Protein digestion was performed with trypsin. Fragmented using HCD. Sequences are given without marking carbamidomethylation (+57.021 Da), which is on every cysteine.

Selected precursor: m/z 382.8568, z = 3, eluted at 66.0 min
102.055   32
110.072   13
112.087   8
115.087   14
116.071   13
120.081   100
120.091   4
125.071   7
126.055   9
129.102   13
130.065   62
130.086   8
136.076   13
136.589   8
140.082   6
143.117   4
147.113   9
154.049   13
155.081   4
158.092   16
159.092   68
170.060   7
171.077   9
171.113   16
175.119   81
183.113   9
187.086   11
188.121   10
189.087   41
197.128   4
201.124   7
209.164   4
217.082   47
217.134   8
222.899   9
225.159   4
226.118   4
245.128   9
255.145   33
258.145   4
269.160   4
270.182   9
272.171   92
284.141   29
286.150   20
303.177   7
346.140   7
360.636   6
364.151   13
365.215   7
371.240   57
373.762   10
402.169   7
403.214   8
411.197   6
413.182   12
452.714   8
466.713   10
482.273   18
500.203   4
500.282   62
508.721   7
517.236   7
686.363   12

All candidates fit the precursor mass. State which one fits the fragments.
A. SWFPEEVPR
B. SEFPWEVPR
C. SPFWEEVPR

Answer: B
How many b and y ions does each candidate match? 5 for A, 8 for B and 5 for C.

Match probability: 99%
Annotation:
y1+ +R 175.119
y2+ +P 272.171
y2++ 136.589
y3+ +V 371.240
y4+ +E 500.282
y5+ +W 686.363
b2+ +SE 217.082
b3+ +F 364.151
y1-NH3+ 158.092
y2-NH3+ 255.145
y4-H2O+ 482.273
b3-H2O+ 346.140
a2+ 189.087
internal-VP 197.128
internal-FP-CO 217.134
internal-FP 245.128
internal-PW 284.141
internal-PWE 413.182
imm(E) 102.055
imm(R-NH3) 112.087
imm(F) 120.081
imm(W) 159.092